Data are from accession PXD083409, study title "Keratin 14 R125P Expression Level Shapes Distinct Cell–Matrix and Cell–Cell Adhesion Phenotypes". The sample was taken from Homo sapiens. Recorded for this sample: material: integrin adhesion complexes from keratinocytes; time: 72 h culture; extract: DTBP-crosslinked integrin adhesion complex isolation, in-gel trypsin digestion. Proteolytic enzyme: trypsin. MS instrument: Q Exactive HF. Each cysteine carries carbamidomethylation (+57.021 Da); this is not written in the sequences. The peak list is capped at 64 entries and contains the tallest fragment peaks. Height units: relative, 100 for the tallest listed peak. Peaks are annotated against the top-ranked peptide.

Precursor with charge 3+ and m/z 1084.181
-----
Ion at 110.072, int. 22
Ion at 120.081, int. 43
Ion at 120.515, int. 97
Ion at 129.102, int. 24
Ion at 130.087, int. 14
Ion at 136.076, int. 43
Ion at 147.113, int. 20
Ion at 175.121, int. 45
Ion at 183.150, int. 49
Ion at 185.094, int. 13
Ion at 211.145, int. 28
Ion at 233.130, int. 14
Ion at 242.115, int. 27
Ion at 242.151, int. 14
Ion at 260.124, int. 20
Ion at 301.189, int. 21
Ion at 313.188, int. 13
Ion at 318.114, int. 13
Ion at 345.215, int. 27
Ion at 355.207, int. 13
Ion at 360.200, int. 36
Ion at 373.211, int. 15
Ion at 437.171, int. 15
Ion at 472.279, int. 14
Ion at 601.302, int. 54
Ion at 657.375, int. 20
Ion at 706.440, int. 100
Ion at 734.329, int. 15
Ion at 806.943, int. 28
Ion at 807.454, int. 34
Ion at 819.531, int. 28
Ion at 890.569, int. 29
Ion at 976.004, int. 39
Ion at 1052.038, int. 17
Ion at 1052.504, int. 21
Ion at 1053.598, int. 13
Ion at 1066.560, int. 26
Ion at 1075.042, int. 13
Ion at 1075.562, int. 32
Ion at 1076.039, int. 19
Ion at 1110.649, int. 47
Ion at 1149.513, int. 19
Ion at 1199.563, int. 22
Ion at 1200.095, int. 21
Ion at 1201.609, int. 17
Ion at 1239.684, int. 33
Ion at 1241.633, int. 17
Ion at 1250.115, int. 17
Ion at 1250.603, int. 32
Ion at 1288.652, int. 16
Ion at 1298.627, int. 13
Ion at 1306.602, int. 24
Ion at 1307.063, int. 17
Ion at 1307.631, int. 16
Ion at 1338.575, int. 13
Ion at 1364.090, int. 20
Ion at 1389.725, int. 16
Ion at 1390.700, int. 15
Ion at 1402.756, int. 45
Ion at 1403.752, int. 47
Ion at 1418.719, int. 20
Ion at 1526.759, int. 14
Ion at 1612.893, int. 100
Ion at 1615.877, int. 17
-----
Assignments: y1 = 147.113; y3 = 355.207; y11 = 1201.609; y11(2+) = 601.302; y12 = 1288.652; y13 = 1389.725; y14 = 1526.759; y18(2+) = 976.004; y23(2+) = 1199.563; y24(2+) = 1250.115; b4 = 437.171; y1-H2O = 129.102; y1-NH3 = 130.087; y20-H2O(2+) = 1075.042; imm H = 110.072; imm F = 120.081
Top candidate: SSFDW[Oxidation]LTGSSTDPLVDHTSPSSDSLLFAHK
Confidence: tentative
Observed mass: 3249.521 Da